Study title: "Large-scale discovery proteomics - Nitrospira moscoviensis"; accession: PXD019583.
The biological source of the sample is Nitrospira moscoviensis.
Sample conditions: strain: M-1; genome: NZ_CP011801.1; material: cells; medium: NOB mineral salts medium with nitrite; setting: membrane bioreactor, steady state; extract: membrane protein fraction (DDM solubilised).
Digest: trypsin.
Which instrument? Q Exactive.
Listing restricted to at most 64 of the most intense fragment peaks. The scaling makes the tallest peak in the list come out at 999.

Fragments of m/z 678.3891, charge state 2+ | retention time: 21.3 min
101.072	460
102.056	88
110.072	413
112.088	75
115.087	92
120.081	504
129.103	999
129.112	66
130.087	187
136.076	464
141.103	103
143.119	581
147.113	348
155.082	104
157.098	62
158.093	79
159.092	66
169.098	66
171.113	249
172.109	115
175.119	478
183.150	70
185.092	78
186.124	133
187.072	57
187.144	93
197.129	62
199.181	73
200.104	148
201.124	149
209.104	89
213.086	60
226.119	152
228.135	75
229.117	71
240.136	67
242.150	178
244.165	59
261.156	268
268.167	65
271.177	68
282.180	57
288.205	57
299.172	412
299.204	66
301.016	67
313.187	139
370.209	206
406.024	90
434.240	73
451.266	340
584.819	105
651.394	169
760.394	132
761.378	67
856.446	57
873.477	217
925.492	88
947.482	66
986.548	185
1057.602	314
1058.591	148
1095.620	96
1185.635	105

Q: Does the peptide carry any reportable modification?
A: No, none.

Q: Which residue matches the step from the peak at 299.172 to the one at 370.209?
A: That is a gap of 71.037, so it matches alanine (A) (residue mass 71.037).

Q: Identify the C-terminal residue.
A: Lysine (K)

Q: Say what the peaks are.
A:
- y1, 147.113
- y2, 261.156
- y6, 760.394
- y7, 873.477
- y9, 1057.602
- b2, 171.113
- b3, 299.172
- b4, 370.209
- b10, 1095.620
- y1-H2O, 129.103
- y1-NH3, 130.087
- y7-NH3, 856.446
- y10-NH3++, 584.819
- a2, 143.119
- a3, 271.177
- int(QAL), 313.187
- imm. Q, 101.072
- imm. R-NH3, 112.088

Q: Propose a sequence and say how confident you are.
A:
1. AVQALIDRLDNK | confident